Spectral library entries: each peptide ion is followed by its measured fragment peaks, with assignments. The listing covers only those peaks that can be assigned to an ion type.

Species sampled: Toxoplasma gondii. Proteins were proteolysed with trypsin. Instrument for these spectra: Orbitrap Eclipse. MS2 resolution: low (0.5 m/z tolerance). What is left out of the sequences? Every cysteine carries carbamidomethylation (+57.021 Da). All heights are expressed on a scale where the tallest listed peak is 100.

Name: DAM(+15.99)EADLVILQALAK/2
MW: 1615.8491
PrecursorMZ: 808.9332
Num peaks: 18
129.12 45 y1-H2O
147.18 51 y1
201.18 43 y2-NH3
314.25 41 y3-NH3
435.16 41 a4
463.13 54 b4
513.33 36 y5-NH3
530.34 71 y5
534.36 86 b5
643.47 59 y6
756.63 87 y7
762.49 39 b7
855.65 100 y8
946.59 99 a9
1083.88 81 y10
1084.90 39 y10 iso1
1154.80 82 y11
1283.93 52 y12
Confidence: 0.99

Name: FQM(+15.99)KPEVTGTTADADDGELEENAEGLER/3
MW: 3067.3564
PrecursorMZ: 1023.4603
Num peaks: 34
175.18 26 y1
276.15 41 b2 or b4(2+)
304.23 14 y2
417.23 25 y3
423.29 11 b3
474.33 67 y4
475.35 26 y4 iso1
603.35 39 y5
604.33 16 y5 iso1
674.40 32 y6
712.23 30 b13(2+)
788.51 64 y7
789.56 36 y7 iso1
876.54 20 b7
899.53 12 y8-H2O
900.55 18 y8-NH3
917.54 82 y8
918.56 42 y8 iso1
960.60 12 b8-NH3
977.63 16 b8
978.61 11 b8 iso1
1046.61 100 y9
1047.55 61 y9 iso1
1135.62 11 b10
1159.68 68 y10
1160.68 48 y10 iso1
1288.73 13 y11
1345.77 31 y12
1346.78 20 y12 iso1
1460.82 21 y13
1461.77 16 y13 iso1
1575.90 17 y14
1576.86 17 y14 iso1
1646.91 10 y15
Confidence: 0.99

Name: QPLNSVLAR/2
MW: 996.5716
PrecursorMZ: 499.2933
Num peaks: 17
86.07 50 imm L/I
175.09 24 y1
208.13 14 b2-H2O
229.12 5 y2-NH3
246.17 7 y2
359.24 18 y3
458.31 11 y4
490.47 100 precursor-H2O(2+)
527.33 11 y5-H2O
545.46 18 y5
546.47 5 y5 iso1
641.40 9 y6-H2O
642.33 11 y6-NH3
659.38 14 y6
660.46 6 y6 iso1
772.51 19 y7
773.46 11 y7 iso1
Confidence: 0.99

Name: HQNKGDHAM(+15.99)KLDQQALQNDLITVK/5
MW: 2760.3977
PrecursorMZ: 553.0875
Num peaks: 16
110.06 18 imm H
129.09 20 y1-H2O
147.12 30 y1
246.22 15 y2
347.23 46 y3
460.35 61 y4
461.36 25 y4 iso1
555.44 17 y5-H2O
573.61 100 y5 or b15(3+)
611.45 37 b16(3+)
688.49 19 y6
696.51 26 b12(2+)
730.77 36 b19(3+)
802.56 31 y7
803.55 16 y7 iso1
860.10 17 b15(2+)
Confidence: 0.99